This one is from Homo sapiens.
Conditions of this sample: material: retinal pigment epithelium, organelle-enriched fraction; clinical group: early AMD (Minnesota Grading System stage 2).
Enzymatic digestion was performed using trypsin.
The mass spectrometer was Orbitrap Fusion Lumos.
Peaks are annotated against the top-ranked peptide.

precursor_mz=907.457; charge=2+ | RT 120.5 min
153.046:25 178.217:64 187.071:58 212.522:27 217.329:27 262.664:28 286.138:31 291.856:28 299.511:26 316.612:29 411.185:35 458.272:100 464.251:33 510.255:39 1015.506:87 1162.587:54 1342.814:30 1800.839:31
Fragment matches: 458.27 y4; 1015.51 y10; 1162.59 y11 +F; 411.19 b4; 510.26 b5 +V; 187.07 internal GE; 286.14 internal GEV
Assignment: (pyro)-QLGEVAAFGGSNIEPSVR
Match probability: 90%
Could also be: -
Modified residues: cyclisation to pyroglutamate on the N-terminus | Formula: C79H124N22O27 | Explained intensity: 54% | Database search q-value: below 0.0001 | Protein match: Utrophin (UTRN, P46939) | Protein positions: 3004-3021 | Protein's organism: Homo sapiens | Stretches of unproven order: Q1-E4, G9-E14, P15-R18